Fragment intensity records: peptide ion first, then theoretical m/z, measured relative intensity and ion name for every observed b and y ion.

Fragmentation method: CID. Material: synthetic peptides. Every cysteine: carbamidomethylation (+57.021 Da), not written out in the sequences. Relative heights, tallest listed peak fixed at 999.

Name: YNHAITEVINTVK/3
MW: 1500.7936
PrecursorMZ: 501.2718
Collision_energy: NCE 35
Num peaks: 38
147.113 10 y1
174.118 1 y3++
231.140 49 y4++
243.608 1 b4++
246.181 16 y2
278.114 9 b2
287.682 97 y5++
300.150 33 b5++
337.216 290 y6++
347.229 45 y3
350.674 101 b6++
401.737 93 y7++
415.172 323 b3
415.196 323 b7++
452.261 334 y8++
461.272 401 y4
464.730 499 b8++
486.210 53 b4
508.803 5 y9++
521.272 142 b9++
544.322 4 y10++
574.356 999 y5
578.293 27 b10++
599.294 279 b5
612.851 22 y11++
628.817 37 b11++
669.872 75 y12++
673.424 530 y6
678.351 43 b12++
700.341 131 b6
802.467 178 y7
829.384 269 b7
903.515 49 y8
928.452 114 b8
1016.599 1 y9
1041.536 3 b9
1224.695 1 y11
1256.627 1 b11

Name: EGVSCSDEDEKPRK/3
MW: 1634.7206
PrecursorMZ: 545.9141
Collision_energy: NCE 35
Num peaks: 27
187.071 28 b2
264.684 28 y4++
286.140 24 b3
303.214 2 y2
373.172 10 b4
400.267 61 y3
451.241 888 y7++
508.754 6 y8++
528.362 80 y4
533.202 3 b5
618.738 1 b11++
620.234 1 b6
632.285 794 y10++
657.404 30 y5
667.264 44 b12++
675.801 999 y11++
725.336 49 y12++
735.261 7 b7
745.315 31 b13++
772.431 8 y6
864.304 4 b8
901.474 6 y7
979.331 8 b9
1016.501 1 y8
1103.533 1 y9
1108.374 2 b10
1236.469 1 b11

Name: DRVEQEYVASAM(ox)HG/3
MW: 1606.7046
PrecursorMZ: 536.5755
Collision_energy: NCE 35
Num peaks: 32
186.106 15 b3++
213.098 29 y2
216.089 15 y4++
259.605 18 y5++
272.135 35 b2
295.124 97 y6++
344.658 45 y7++
360.134 91 y3
371.204 44 b3
379.177 76 b6++
426.189 72 y8++
431.171 173 y4
460.709 268 b7++
500.246 274 b4
510.243 999 b8++
518.203 802 y5
545.762 187 b9++
589.240 584 y6
589.278 584 b10++
619.261 36 y11++
628.305 50 b5
668.796 33 y12++
688.308 344 y7
698.314 48 b12++
746.846 21 y13++
757.348 128 b6
766.844 36 b13++
851.372 35 y8
920.411 130 b7
980.414 4 y9
1019.479 47 b8
1090.516 7 b9